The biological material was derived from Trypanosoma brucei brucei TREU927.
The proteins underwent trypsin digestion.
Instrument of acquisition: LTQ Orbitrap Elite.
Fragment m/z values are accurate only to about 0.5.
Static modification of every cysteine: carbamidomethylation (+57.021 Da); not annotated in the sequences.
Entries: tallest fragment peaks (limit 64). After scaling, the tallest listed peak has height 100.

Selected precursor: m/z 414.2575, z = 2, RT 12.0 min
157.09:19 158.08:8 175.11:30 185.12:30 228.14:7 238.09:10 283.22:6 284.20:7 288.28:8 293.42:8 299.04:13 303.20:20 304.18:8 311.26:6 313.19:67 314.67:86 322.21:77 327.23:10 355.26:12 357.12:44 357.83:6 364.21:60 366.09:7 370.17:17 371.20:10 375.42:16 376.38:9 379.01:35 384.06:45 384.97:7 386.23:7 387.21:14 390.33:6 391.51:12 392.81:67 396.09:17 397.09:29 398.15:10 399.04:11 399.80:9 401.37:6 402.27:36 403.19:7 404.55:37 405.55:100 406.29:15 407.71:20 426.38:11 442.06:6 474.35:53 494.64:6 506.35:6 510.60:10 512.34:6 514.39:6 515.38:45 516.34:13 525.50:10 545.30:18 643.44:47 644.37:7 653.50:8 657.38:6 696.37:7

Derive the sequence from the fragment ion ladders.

Precursor neutral mass is 826.500 Da (m/z 414.2575, charge state 2+).

The y ions, taken from the C-terminus, build up from water plus a proton (19.018):
y1 175.11: +156.09 = R
y2 303.20: +128.09 = K/Q
y3 402.27: +99.07 = V
y4 515.38: +113.11 = L/I
y5 643.44: +128.06 = K/Q
From the end of the y ladder to the whole peptide (MH+): 184.07 = a mass that would fit A + L/I, or P + S

b series read N-terminus first; origin at a proton (1.007):
b2 185.12: +184.11 = a mass that would fit A + L/I, or P + S
b3 313.19: +128.07 = K/Q
b4 426.38: +113.19 = L/I
b5 525.50: +99.12 = V
b6 653.50: +128.00 = K/Q
The whole peptide (MH+ - H2O) lies 156.00 above the last b ion, matching R

Reading, N- to C-terminus: [gap 184.11](K/Q)LV(K/Q)R (unresolved stretches are given as masses). L stands for leucine or isoleucine, which have the same mass.

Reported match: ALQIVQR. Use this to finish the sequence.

184.11 Da is AL, whose residues add up to 184.121.
The whole peptide comes to 826.502 Da, against 826.500 measured.

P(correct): 0.99
Peaks accounted for:
175.11: y1
303.20: y2
402.27: y3
515.38: y4
643.44: y5
322.21: y5^2
379.01: y6^2
185.12: b2
313.19: b3
426.38: b4
525.50: b5
653.50: b6
157.09: y1-H2O or a2
405.55: precursor-H2O^2
403.19: y3 13C
516.34: y4 13C
644.37: y5 13C